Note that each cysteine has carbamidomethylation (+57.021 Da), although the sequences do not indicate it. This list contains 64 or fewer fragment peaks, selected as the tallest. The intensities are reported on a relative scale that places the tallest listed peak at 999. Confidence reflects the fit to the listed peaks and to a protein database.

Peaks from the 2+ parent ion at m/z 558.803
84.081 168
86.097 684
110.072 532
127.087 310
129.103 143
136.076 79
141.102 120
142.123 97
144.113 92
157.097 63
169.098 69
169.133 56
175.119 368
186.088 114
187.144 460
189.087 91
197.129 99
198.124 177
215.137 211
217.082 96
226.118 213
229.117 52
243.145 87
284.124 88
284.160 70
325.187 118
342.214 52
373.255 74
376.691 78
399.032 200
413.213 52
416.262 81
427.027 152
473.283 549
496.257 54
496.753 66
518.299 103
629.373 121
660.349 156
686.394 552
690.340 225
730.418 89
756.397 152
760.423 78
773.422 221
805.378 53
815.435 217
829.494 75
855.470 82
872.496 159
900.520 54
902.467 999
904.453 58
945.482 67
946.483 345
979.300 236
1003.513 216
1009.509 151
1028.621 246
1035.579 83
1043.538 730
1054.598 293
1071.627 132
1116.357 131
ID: ITSEGGVAAGVR [99%]
Modified residues: none
Monoisotopic mass: 1115.5935 Da
Bond coverage: 7 of 11
Protein: Alanine--tRNA ligase (alaS, Q9I553)
Protein positions: 681-692
Neutral mass: 1115.591 Da
Peak identities: 175.119 (y1) | 473.283 (y5) | 629.373 (y7) | 686.394 (y8) | 815.435 (y9) | 902.467 (y10) | 1003.513 (y11) | 215.137 (b2) | 197.129 (b2-H2O) | 284.160 (b3-H2O) | 187.144 (a2) | 86.097 (immonium L/I)

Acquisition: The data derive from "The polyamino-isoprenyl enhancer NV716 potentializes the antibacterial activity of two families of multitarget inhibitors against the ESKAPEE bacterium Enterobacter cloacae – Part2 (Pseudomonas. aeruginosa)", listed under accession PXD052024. Species: Pseudomonas aeruginosa BWHPSA046. Sample conditions: strain: PAO1; material: total cell lysate; extract: streptavidin enrichment of desthiobiotin-clicked proteins. Digestion of the proteins employed trypsin. Acquired on Q Exactive Plus. Where isotope peaks gave a fragment's charge, it was converted to its singly charged m/z.